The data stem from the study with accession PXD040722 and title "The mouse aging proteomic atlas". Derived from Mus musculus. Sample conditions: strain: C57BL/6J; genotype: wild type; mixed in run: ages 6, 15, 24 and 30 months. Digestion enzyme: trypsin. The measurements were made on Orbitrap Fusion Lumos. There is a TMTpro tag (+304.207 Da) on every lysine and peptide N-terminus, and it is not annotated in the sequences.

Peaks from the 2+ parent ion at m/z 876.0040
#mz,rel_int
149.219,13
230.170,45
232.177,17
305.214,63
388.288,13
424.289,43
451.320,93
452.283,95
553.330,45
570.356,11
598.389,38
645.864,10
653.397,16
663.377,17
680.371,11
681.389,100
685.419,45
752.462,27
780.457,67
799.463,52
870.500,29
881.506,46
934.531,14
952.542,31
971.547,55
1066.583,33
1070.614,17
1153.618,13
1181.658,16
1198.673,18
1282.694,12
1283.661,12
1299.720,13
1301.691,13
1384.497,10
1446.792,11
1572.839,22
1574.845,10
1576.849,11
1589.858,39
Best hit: FTQVTANSFK
Estimated confidence: very strong
Next best: none close
Elemental formula: C68[13C]14H129N15[15N]4O22; Precursor mass error: +1.4 ppm; Explained intensity: 80%; Protein: Collagen alpha-1(XII) chain (Col12a1, Q60847); Location: 640-649; Protein's organism: Mus musculus
Peak annotations:
* 305.214 = intact tag
* 424.289 = a1
* 451.320 = y1
* 452.283 = b1
* 553.330 = b2
* 598.389 = y2
* 653.397 = a3
* 663.377 = b3-H2O
* 681.389 = b3
* 685.419 = y3
* 752.462 = a4
* 780.457 = b4
* 799.463 = y4
* 870.500 = y5
* 881.506 = b5
* 934.531 = b6-H2O
* 952.542 = b6
* 971.547 = y6
* 1066.583 = b7
* 1070.614 = y7
* 1153.618 = b8
* 1181.658 = y8-NH3
* 1198.673 = y8
* 1283.661 = b9-NH3
* 1299.720 = y9